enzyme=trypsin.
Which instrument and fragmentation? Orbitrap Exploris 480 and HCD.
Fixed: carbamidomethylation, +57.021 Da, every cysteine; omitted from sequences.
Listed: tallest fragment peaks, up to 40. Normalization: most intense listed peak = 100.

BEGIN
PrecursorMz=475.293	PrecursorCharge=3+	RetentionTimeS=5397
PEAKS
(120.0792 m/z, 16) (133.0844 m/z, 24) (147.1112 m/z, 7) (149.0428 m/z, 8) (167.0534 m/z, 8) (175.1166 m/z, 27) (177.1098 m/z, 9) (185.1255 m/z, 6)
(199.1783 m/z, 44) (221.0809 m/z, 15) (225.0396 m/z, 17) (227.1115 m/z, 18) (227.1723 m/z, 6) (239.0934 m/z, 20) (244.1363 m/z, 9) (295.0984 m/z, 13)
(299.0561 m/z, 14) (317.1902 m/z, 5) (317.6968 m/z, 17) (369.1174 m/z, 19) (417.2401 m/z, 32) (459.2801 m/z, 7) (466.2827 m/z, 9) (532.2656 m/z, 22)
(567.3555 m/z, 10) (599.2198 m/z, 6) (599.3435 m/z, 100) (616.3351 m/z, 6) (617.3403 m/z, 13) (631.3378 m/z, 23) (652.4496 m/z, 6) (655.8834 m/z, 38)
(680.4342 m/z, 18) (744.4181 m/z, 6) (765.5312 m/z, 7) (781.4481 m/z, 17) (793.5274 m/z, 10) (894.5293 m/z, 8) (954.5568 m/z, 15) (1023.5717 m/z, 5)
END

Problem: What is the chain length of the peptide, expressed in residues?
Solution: Residue count: 12.

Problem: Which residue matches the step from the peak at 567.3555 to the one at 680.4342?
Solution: Between the peaks lies a gap of 113.0787, matching leucine or isoleucine (L/I), for which the residue mass is 113.0841.

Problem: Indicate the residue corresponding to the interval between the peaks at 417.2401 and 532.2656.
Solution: The residue matching the gap of 115.0255 is aspartate (D), residue mass 115.0269.

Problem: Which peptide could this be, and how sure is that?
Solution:
#1 LISRPLLVDLER (confidence 0.99)

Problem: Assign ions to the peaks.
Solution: 175.1166 y1 +R | 417.2401 y3 +LE | 532.2656 y4 +D | 631.3378 y5 +V | 744.4181 y6 +L | 954.5568 y8 +PL | 599.3435 y10^2 +SR | 655.8834 y11^2 +I | 227.1723 b2 +LI | 567.3555 b5 +SRP | 680.4342 b6 +L | 793.5274 b7 +L | 199.1783 a2 | 244.1363 internal-SR

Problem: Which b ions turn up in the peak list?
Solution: b2, b5, b6 and b7.

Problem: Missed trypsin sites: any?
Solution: No.

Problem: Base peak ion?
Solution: mz=599.3435; ion=y10^2; description=the last 10 residues (SRPLLVDLER), charge 2+

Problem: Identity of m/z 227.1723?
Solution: mz=227.1723; ion=b2; description=the first 2 residues (LI), charge 1+